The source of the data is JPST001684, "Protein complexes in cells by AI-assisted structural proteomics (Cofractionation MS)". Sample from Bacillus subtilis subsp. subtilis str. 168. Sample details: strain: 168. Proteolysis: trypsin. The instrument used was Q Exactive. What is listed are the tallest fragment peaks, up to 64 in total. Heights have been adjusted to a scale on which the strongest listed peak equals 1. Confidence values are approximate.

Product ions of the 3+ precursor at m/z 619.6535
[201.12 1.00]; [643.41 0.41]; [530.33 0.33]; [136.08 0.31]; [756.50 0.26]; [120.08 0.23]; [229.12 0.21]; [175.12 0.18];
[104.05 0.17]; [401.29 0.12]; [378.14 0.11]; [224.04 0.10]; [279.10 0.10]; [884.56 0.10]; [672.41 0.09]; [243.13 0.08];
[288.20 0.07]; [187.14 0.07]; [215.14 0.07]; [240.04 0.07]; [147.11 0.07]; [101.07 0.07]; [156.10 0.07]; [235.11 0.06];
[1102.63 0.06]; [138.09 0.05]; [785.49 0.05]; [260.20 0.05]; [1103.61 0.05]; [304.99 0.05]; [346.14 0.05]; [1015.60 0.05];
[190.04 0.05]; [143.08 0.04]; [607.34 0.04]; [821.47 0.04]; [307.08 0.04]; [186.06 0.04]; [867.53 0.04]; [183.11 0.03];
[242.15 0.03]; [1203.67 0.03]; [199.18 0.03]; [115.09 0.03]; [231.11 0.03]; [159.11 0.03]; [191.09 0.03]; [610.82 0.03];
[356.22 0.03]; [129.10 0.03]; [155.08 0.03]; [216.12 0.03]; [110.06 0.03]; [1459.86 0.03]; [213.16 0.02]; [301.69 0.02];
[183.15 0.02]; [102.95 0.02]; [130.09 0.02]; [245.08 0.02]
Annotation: {"175.12": "y1 +R", "288.20": "y2 +I", "401.29": "y3 +L", "530.33": "y4 +E", "643.41": "y5 +L", "756.50": "y6 +I", "884.56": "y7 +Q", "1015.60": "y8 +M", "1102.63": "y9 +S", "1203.67": "y10 +T", "229.12": "b2 +DI", "867.53": "y7-NH3", "201.12": "a2", "215.14": "internal LE-CO", "242.15": "internal QI", "243.13": "internal LE", "279.10": "internal YD", "356.22": "internal ILE", "101.07": "imm. Q", "104.05": "imm. M", "120.08": "imm. F", "136.08": "imm. Y"}
Candidates, best first:
  DIYDFTSMQILELIR (confident, 99%)
Chemical formula: C84H133N19O26S | Calculated monoisotopic mass: 1855.9390 Da | Explained intensity: 70% | Backbone bonds with an ion: 11 of 14 | Protein: SPbeta prophage-derived uncharacterized protein YopR (yopR, O34558) | Position in protein: 39-53 | Observed mass: 1855.939 Da | Residues the ladder does not order: D1-I2, Y3-F5